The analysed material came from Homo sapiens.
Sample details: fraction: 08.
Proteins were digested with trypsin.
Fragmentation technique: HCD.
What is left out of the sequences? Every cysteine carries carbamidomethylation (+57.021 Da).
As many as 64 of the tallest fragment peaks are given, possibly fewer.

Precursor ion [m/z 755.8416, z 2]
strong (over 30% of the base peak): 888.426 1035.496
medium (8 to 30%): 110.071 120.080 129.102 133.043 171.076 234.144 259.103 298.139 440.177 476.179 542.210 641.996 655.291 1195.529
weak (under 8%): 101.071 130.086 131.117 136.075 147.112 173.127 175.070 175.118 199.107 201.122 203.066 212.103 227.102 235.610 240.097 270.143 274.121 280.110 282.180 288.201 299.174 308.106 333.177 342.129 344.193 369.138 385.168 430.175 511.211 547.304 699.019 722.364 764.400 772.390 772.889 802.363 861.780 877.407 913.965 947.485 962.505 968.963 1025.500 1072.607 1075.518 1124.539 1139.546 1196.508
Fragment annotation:
mz,ion
147.112,y1
234.144,y2
547.304,y5
888.426,y8
1035.496,y9
1195.529,y10
203.066,b2
476.179,b4
129.102,y1-H2O
130.086,y1-NH3
298.139,b3-H2O
175.070,a2
173.127,int(SL-CO)
199.107,int(PE-CO)
201.122,int(SL)
227.102,int(PE)
274.121,int(LC)
280.110,int(CF-CO)
308.106,int(CF)
342.129,int(PED)
542.210,int(PEDAE)
655.291,int(PEDAEI)
120.080,F immonium
133.043,C(cam) immonium
Peptide candidates:
  N(deam)SLCFPEDAEISK, very strong
Chemical formula: C64H99N15O25S | Share of listed intensity explained: 60% | Residues the ladder does not order: N1-S2, P6-D8, A9-I11